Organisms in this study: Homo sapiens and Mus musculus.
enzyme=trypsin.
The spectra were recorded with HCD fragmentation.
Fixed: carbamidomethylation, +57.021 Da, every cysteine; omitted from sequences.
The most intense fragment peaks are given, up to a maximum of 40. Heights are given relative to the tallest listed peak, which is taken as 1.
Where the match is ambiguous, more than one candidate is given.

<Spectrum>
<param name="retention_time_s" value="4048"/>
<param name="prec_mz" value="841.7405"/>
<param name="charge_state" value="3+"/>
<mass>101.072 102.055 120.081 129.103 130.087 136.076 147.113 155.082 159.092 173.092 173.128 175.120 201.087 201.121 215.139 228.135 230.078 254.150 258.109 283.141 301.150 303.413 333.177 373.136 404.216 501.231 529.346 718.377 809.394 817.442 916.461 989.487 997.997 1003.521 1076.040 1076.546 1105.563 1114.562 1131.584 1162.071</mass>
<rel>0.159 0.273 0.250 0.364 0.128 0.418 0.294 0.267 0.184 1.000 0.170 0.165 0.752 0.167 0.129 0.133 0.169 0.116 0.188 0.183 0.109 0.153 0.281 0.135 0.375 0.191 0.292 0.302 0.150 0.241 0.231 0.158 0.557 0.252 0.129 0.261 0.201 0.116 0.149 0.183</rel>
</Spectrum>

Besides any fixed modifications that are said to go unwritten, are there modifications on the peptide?
Modifications to report: none.

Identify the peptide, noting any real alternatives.
AEGDGVYTLNDEKQWVNTVAGEK
Reliability: secure, 99%

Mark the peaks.
147.113 y1; 333.177 y3; 404.216 y4; 718.377 y7; 817.442 y8; 1003.521 y9; 1131.584 y10; 809.394 y14++; 916.461 y16++; 997.997 y17++; 1076.040 y19++; 1162.071 y21++; 201.087 b2; 258.109 b3; 373.136 b4; 129.103 y1-H2O; 130.087 y1-NH3; 1114.562 y10-NH3; 989.487 y17-NH3++; 173.092 a2; 215.139 internal TL; 228.135 internal LN; 230.078 internal ND; 501.231 internal DEKQ; 101.072 imm(Q); 102.055 imm(E); 136.076 imm(Y); 159.092 imm(W); 1076.546 y19++ M+1

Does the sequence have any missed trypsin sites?
1, after K13.

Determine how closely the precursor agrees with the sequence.
Taking 841.7381 as the calculated m/z, the error equals +2.8 ppm.

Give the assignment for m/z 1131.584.
What appears at m/z 1131.584 is y10, namely the last 10 residues (QWVNTVAGEK), charge 1+.